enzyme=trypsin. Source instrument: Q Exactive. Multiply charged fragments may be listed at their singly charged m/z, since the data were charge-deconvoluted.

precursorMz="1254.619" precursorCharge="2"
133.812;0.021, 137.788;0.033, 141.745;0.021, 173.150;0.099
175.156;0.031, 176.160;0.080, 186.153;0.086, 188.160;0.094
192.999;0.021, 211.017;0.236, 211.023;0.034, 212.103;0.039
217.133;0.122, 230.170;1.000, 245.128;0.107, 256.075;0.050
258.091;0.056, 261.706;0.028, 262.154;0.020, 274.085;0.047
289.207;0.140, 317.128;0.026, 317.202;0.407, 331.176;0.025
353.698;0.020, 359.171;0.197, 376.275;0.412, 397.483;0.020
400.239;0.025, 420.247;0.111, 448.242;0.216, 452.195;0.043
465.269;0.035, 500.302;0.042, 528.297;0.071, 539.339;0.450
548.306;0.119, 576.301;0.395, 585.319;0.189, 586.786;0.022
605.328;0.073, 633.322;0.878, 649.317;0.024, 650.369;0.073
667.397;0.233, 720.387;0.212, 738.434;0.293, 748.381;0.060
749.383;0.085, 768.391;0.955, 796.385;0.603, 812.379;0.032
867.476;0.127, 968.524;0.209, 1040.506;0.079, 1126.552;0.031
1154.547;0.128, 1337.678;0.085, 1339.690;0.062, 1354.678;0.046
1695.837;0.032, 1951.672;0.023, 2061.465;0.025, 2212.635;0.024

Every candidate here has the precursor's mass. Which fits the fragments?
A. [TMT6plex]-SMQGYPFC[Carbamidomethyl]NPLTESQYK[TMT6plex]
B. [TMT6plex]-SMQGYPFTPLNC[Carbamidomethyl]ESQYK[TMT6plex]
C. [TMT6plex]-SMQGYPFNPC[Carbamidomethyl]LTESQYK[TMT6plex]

Answer: C

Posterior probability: 99%
Peaks accounted for:
* 376.275 = y1
* 539.339 = y2
* 667.397 = y3
* 1354.678 = y9
* 317.202 = b1
* 448.242 = b2
* 576.301 = b3
* 633.322 = b4
* 796.385 = b5
* 1040.506 = b7
* 1154.547 = b8
* 650.369 = y3-17
* 1695.837 = y12-17
* 289.207 = a1
* 420.247 = a2
* 548.306 = a3
* 605.328 = a4
* 768.391 = a5
* 1126.552 = a8
* 212.103 = int. NP
* 217.133 = int. PF-28
* 245.128 = int. PF
* 258.091 = int. PC[Carbamidomethyl]
* 317.128 = int. MQG
* 359.171 = int. PFN
* 230.170 = whole tag